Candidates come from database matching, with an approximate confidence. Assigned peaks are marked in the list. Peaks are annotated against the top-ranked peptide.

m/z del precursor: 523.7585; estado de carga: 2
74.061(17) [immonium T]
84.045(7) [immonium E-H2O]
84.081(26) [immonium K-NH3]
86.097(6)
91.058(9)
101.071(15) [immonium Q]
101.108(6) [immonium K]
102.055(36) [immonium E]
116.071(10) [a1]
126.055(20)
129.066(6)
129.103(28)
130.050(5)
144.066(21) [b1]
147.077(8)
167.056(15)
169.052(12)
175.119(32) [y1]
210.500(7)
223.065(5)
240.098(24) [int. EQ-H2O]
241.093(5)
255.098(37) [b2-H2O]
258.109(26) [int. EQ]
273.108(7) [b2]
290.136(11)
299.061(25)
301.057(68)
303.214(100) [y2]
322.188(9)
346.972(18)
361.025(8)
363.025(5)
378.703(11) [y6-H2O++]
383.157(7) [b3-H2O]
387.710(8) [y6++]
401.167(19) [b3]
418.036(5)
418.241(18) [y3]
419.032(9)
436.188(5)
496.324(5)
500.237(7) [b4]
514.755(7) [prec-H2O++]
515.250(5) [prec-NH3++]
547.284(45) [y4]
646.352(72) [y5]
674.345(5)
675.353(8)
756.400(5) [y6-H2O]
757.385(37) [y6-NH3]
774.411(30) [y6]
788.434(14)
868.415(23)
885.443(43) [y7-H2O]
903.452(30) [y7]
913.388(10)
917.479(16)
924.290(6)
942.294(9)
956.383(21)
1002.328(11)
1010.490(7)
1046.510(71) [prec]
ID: (+42.01)-TEQVEDKR
Match probability: 99%
Modifications: acetylation on the N-terminus | Elemental formula: C42H71N13O18 | Precursor error: -1.5 ppm | Cleavages seen: 7 of 7 | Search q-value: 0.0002 | Source protein: Uncharacterized protein (NCAV_0607, A0A2K5AQ86) | Protein positions: 2-9 | Neutral mass: 1045.502 Da

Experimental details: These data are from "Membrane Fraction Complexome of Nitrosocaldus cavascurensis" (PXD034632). The sample was obtained from Candidatus Nitrosocaldus cavascurensis. Sample details: material: cell membrane fraction; medium: freshwater medium with 1 mM ammonium chloride and 1 mM pyruvate; setting: bioreactor batch culture at 68 °C, pH 7.0; extract: n-dodecyl-beta-D-maltoside solubilized membrane proteins, blue-native PAGE gel bands. Proteolysis: trypsin. MS instrument: Q Exactive HF. Fragments with a clear isotope pattern were recalculated as singly charged ions.